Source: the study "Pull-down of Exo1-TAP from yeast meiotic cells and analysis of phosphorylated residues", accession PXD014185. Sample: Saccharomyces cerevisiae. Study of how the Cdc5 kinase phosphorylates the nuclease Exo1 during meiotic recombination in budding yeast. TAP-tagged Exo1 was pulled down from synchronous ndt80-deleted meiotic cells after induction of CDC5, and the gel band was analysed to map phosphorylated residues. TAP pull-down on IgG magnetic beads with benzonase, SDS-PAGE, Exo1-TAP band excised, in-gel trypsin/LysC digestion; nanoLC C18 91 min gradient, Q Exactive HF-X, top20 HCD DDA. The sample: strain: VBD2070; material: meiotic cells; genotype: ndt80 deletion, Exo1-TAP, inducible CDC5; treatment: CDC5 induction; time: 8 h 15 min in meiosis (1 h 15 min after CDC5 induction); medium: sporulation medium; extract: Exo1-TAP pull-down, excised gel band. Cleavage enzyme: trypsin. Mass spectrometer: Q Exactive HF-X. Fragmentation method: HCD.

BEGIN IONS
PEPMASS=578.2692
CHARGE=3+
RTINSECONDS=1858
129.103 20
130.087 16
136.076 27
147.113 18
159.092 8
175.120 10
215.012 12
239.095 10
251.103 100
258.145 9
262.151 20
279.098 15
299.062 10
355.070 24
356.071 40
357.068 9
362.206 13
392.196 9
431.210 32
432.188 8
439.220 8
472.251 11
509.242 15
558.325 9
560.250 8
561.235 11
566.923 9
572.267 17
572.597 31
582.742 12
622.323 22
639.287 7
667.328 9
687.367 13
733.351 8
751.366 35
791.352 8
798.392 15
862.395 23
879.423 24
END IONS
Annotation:
| m/z | ion |
|---|---|
| 129.103 | y1-H2O |
| 130.087 | y1-NH3 |
| 136.076 | immonium Y |
| 147.113 | y1 |
| 159.092 | immonium W |
| 258.145 | y2-H2O |
| 432.188 | b7-NH3^2+ |
| 439.220 | y3 |
| 572.267 | precursor-H2O^3+ |
| 572.597 | precursor-NH3^3+ |
| 582.742 | b9-NH3^2+ |
| 639.287 | b10-NH3^2+ |
| 667.328 | y5 |
| 862.395 | b7-H2O |
Possible identities: {"QDQHQKDWDIYEK": "strong"}
Mods: none; Calculated mass: 1731.7853 Da; Mass error: +0.3 ppm; Matched intensity: 30%; Bonds covered: 3 of 12; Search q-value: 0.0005; Protein match: Sporulation-specific protein 22 (SPO22, P40511); Position in protein: 742-754; Measured neutral mass: 1731.786 Da; Stretches of unproven order: Q1-W8, D9-I10, Y11-E12
Probably mixed in: DYQELM(+15.99)NTK [z=2] - b2 279.098, y3 362.206, y4 509.242, y5 622.323, y6 751.366, y7 879.423